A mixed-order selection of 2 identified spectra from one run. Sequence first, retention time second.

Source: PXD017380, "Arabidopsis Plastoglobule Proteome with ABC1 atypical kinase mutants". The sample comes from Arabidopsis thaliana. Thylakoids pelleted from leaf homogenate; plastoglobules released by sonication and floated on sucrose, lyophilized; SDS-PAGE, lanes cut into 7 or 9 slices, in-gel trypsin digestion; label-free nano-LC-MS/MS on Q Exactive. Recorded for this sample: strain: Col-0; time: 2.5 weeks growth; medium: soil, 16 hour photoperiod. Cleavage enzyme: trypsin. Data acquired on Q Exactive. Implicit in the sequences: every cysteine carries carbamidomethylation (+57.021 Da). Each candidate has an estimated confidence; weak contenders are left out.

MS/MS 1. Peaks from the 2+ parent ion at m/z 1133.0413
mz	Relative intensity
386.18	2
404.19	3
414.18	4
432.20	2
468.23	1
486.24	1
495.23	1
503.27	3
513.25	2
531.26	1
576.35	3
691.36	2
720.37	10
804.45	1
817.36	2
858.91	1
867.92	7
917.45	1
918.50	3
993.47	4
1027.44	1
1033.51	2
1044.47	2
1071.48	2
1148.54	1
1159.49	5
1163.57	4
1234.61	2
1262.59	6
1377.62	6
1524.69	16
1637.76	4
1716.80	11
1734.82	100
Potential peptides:
1. GSTWVPIFDNDDNLDAGTLSK: 99%
Marked peaks:
1734.82  y16
1524.69  y14
1716.80  y16-H2O
867.92  y16++
1377.62  y13
1262.59  y12
1637.76  y15
414.18  b4-H2O
404.19  a4
918.50  y9
1033.51  y10
432.20  b4
513.25  b5-H2O
691.36  y7
917.45  y17++
858.91  y16-H2O++
531.26  b5
804.45  y8
1148.54  y11
RT (min): 43.6

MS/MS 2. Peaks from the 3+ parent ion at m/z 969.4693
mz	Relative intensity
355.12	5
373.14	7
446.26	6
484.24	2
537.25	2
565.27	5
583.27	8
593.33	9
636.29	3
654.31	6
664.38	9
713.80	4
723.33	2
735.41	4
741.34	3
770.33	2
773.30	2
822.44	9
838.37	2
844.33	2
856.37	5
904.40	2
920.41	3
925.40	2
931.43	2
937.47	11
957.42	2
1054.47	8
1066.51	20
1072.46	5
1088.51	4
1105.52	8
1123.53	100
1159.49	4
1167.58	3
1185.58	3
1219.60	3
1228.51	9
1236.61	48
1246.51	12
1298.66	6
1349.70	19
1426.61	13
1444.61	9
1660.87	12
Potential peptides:
1. EDQPIASDSESSPTLLIGEDSAAFELGK: 99%
Marked peaks:
1123.53  y11
1236.61  y12
1066.51  y10
1349.70  y13
1426.61  b14-H2O
1660.87  y16
1246.51  b12
937.47  y9
822.44  y8
1444.61  b14
1228.51  b12-H2O
664.38  y6
593.33  y5
1105.52  y11-H2O
583.27  b5
373.14  b3
446.26  y4
654.31  b6
1072.46  b10
565.27  b5-H2O
355.12  b3-H2O
856.37  b8
735.41  y7
1159.49  b11
741.34  b7
636.29  b6-H2O
1219.60  y12-NH3
838.37  b8-H2O
925.40  b9-H2O
484.24  internal PIASD
723.33  b7-H2O
RT (min): 44.1